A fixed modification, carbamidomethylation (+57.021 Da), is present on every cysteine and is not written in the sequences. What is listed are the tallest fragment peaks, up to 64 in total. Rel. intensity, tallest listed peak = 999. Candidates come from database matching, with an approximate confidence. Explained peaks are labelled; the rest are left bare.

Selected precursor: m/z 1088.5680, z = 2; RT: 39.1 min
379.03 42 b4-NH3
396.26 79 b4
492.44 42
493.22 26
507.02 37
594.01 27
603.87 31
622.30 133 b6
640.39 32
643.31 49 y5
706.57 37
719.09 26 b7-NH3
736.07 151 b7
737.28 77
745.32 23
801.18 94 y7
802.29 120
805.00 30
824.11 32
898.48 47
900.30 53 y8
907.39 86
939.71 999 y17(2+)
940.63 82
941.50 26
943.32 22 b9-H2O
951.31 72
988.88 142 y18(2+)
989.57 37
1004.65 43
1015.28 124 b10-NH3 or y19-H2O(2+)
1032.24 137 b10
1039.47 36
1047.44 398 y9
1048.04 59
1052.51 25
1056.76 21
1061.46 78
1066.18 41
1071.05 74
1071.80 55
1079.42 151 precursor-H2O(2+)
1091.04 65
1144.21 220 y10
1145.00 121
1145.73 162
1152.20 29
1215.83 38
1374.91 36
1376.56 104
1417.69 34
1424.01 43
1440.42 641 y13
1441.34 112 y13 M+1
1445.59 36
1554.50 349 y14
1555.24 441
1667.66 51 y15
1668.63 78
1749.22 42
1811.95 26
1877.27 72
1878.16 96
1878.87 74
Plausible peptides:
- QAVPLINPQAPFVGTGM[+15.9949]EYK 99%
Chemical formula: C99H154N24O29S; Monoisotopic mass: 2175.1034 Da; Explained intensity: 59%; Bonds covered: 11 of 19; Organism: Trichococcus patagoniensis; Stretches of unproven order: Q1-A2, P8-A10, G14-T15, G16-K20

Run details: Species of origin: Trichococcus patagoniensis. Sample details: strain: DSM 18806T; material: cells; treatment: growth at 30 °C; extract: French press lysate, in-gel tryptic digest; fraction: gel slice d. The digest was prepared with trypsin. Fragmentation: CID; instrument: LTQ Orbitrap. The fragment scans are low resolution (about ±0.5 m/z).